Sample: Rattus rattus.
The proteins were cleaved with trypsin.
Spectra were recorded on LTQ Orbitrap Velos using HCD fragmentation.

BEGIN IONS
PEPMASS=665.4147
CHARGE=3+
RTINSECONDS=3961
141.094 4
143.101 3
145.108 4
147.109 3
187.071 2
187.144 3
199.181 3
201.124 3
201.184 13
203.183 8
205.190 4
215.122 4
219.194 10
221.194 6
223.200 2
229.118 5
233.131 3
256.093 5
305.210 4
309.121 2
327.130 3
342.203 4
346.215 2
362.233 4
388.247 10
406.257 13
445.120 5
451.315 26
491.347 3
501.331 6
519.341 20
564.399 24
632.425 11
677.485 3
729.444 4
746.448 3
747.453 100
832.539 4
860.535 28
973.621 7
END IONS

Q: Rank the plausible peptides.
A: {"[iTRAQ8plex]-TLLDILADGTILK[iTRAQ8plex]": "almost certain"}

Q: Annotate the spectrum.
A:
* 187.071 = internal-AD
* 201.124 = internal-LD-28
* 229.118 = internal-LD
* 305.210 = whole tag
* 342.203 = internal-LLD
* 406.257 = b1
* 451.315 = y1
* 491.347 = a2
* 501.331 = b2-18
* 519.341 = b2
* 564.399 = y2
* 632.425 = b3
* 677.485 = y3
* 729.444 = b4-18
* 747.453 = b4
* 832.539 = a5
* 860.535 = b5
* 973.621 = b6